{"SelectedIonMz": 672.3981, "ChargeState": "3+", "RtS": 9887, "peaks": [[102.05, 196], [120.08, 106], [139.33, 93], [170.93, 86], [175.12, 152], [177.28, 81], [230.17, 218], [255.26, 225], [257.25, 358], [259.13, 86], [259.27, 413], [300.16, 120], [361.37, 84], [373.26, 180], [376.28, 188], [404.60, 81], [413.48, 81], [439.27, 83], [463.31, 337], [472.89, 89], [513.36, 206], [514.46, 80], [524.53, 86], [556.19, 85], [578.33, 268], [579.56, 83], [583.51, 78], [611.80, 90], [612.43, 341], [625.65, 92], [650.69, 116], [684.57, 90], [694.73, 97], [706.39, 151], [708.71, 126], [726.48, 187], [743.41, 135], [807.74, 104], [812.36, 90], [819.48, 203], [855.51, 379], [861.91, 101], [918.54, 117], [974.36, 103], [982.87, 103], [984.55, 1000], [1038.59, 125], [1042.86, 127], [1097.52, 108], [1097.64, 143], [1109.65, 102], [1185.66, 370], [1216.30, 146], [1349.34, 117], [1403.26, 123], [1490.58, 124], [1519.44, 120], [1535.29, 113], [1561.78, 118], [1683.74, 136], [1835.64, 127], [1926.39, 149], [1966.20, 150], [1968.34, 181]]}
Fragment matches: 102.05 = imm E, 230.17 = whole tag, 376.28 = y1, 463.31 = y2, 513.36 = b3, 578.33 = y3, 612.43 = b4, 706.39 = y4, 726.48 = b5, 819.48 = y5, 855.51 = b6, 918.54 = y6, 984.55 = b7, 1097.64 = b8
Putative peptide: (+229.16)-IGIVNEELVLQDSK(+229.16)
Confidence: very high
Competing matches: -
Modifications: a TMT 6/10/11-plex tag on the N-terminus and a TMT 6/10/11-plex tag on K14
Elemental formula: C84[13C]8H157N19[15N]2O28
Calculated monoisotopic mass: 2014.1716 Da
Explained intensity: 38%
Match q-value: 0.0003
Species: Mytilus galloprovincialis
Precursor neutral mass: 2014.172 Da
Order not fixed by the main ion series: I1-I3

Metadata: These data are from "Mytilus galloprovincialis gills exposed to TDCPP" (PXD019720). The sample was taken from Mytilus galloprovincialis. Sample details: run type: fraction series; material: gills; mixed conditions: control, solvent control (acetone) and TDCPP 10 µg/L at 7 and 28 days; extract: high pH reversed-phase peptide fraction; fraction: fraction 4. Enzymatic digestion was performed using trypsin. These spectra were measured on LTQ Orbitrap Elite.